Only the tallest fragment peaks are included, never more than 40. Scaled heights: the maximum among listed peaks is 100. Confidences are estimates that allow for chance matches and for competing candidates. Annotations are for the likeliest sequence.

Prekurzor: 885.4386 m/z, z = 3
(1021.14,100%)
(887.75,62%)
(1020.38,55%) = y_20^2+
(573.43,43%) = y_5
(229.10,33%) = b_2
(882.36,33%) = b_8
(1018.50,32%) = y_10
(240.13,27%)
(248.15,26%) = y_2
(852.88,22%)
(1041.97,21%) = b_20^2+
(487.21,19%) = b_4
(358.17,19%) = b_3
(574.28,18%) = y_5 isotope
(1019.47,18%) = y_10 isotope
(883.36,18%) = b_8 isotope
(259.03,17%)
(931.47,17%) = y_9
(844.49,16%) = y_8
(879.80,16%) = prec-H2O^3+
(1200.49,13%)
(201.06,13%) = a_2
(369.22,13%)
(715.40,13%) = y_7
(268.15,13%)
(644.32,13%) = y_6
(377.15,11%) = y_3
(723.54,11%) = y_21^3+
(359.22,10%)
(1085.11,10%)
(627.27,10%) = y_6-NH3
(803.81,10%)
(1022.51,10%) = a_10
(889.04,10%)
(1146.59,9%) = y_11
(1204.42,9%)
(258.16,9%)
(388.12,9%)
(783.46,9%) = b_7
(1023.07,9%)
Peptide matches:
* VEEEKPAVPAAEEEKSSEAAPVETK (near certain)
Mods: none; Matched intensity: 58%; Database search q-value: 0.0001; Measured neutral mass: 2653.294 Da; Order taken from the database: V1-E2, P6-A7, P9-E14, P21-V22, T24-K25

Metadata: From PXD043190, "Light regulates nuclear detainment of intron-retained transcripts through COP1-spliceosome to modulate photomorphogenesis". Sample origin: Arabidopsis thaliana. Conditions of this sample: genotype: DCS5 overexpression (YFP tag); treatment: immunoprecipitation bait DCS5 (YFP tag). Digest: trypsin. Instrument: Orbitrap Fusion, HCD. Low-resolution MS/MS; allow 0.5 m/z on fragment masses.